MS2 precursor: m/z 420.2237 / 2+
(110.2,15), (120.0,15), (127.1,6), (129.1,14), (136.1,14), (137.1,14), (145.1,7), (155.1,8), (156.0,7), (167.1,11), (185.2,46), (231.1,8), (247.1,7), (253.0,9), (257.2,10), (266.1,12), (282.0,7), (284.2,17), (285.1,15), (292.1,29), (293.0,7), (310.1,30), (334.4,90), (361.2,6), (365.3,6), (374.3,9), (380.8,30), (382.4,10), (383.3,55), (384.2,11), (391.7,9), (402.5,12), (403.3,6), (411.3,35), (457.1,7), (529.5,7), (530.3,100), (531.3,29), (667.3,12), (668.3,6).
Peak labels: [(110.2, "immonium H"), (120.0, "immonium F"), (145.1, "a2"), (155.1, "b2-H2O"), (167.1, "y1-H2O"), (185.2, "y1"), (282.0, "a3"), (284.2, "y2"), (292.1, "b3-H2O"), (310.1, "b3"), (334.4, "y5^2"), (365.3, "y3-H2O"), (383.3, "y3"), (384.2, "y3 iso1"), (391.7, "y6^2"), (411.3, "prec-H2O^2"), (457.1, "b4"), (530.3, "y4"), (531.3, "y4 iso1"), (667.3, "y5"), (668.3, "y5 iso1")]
First choice: GDHFVVR[Label:13C(6)15N(4)], probability 99%
Modifications: a heavy SILAC label on R7; Calculated monoisotopic mass: 838.4325 Da; Matched intensity: 73%; Backbone bonds with an ion: 6 of 6; From protein: Cell division control protein 48 (CDC48, P25694)

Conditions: Source species: Saccharomyces cerevisiae. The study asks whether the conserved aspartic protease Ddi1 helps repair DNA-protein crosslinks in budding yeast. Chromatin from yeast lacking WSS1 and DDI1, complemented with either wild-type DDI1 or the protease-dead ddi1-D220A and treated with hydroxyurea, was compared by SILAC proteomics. The sample: material: chromatin fraction. Protease: trypsin. Fragmentation was carried out by HCD, with Orbitrap Fusion as the instrument. Expect fragment mass errors of up to 0.5 m/z.